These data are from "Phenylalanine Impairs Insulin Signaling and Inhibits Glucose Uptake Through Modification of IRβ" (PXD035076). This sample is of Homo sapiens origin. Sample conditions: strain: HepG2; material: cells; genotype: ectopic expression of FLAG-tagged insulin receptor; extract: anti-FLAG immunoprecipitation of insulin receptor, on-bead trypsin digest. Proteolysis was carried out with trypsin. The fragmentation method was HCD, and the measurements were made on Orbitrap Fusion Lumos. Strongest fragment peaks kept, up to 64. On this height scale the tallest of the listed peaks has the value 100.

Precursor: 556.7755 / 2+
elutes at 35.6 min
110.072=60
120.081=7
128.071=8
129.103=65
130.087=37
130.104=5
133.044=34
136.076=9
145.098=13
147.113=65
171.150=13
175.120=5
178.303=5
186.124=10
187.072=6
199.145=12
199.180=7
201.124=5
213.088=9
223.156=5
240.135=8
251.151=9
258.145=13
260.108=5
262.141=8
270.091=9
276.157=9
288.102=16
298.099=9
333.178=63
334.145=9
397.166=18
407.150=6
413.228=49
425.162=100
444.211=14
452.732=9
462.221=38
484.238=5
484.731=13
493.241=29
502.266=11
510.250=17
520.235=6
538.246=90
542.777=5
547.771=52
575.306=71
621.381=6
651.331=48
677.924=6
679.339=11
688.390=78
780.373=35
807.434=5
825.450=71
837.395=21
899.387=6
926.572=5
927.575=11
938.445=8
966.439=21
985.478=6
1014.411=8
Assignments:
ion	m/z
y1	147.113
y2	276.157
y3	333.178
y4	462.221
y5	575.306
y6	688.390
y7	825.450
y7 2+	413.228
y8	985.478
y8 2+	493.241
b1	128.071
b2	288.102
b3	425.162
b4	538.246
b5	651.331
b6	780.373
b7	837.395
b8	966.439
y1-H2O	129.103
y1-NH3	130.087
y2-H2O	258.145
y4-H2O	444.211
y7-H2O	807.434
y8-H2O 2+	484.238
y8-NH3 2+	484.731
b2-H2O	270.091
b3-H2O	407.150
b4-H2O	520.235
a2	260.108
a3	397.166
a4	510.250
a8	938.445
prec-H2O 2+	547.771
EG internal	187.072
HL-CO internal	223.156
HL internal	251.151
C(cam)H internal	298.099
imm(H)	110.072
imm(C(cam))	133.044
y1-H2O isotope	130.104
Putative IDs:
  (fo)-VC(cam)HLLEGEK | 85%
  another sequence or form | 15%
Modified residues: formylation on the N-terminus and carbamidomethylation on C2; Elemental formula: C47H77N13O16S; Calculated mass: 1111.5332 Da; Share of listed intensity explained: 86%; Cleavages seen: 8 of 8; Protein: Insulin receptor (INSR, P06213)